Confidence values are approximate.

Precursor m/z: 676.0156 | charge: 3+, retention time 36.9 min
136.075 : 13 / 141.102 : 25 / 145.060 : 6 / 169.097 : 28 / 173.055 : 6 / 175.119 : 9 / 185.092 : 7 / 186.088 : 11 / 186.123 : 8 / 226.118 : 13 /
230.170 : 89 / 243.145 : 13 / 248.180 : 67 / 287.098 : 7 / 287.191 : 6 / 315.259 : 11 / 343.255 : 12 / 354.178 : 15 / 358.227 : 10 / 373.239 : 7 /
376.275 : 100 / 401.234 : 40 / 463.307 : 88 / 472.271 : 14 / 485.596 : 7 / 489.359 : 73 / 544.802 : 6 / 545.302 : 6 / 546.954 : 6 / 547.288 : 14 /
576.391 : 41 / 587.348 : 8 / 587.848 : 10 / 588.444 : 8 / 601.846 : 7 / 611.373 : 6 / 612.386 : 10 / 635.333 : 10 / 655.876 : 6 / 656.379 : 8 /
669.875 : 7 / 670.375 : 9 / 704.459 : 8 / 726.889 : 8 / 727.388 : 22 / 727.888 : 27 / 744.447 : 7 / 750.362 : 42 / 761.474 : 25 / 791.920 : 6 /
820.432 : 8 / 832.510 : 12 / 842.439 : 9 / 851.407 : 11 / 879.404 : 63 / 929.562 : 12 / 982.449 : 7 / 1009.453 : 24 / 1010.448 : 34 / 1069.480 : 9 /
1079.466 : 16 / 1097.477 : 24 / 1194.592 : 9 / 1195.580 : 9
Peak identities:
mz,ion
376.275,y_1 +K[+229.1629]
463.307,y_2 +S
576.391,y_3 +I
761.474,y_5 +GQ
832.510,y_6 +A
929.562,y_7 +P
358.227,b_1 +[+229.1629]-Q
472.271,b_2 +N
635.333,b_3 +Y
750.362,b_4 +D
879.404,b_5 +E
1010.448,b_6 +M
1097.477,b_7 +S
744.447,y_5-NH3
1079.466,b_7-H2O
851.407,a_5
982.449,a_6
1069.480,a_7
141.102,internal PA-CO
169.097,internal PA
185.092,internal SP
186.088,internal GQ
226.118,internal PAG
354.178,internal PAGQ
136.075,imm. Y
230.170,tag ion
Call: [+229.1629]-QNYDEMSPAGQISK[+229.1629] 99%
Mods: a TMT 6/10/11-plex tag on the N-terminus and a TMT 6/10/11-plex tag on K14
Calculated mass: 2025.0243 Da
Error: +0.3 ppm
Matched intensity: 59%
Source protein: Golgin subfamily B member 1 (GOLGB1, Q14789)
Organism: Homo sapiens
Order taken from the database: G10-Q11

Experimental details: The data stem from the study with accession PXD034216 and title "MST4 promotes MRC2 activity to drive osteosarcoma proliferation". Origin (species): Homo sapiens. Recorded for this sample: strain: SaOS-2; material: osteosarcoma cells; tmt mix: MST4 overexpression and empty vector control, three replicates each. The digestion used trypsin. MS instrument: Orbitrap Fusion | fragmentation: HCD.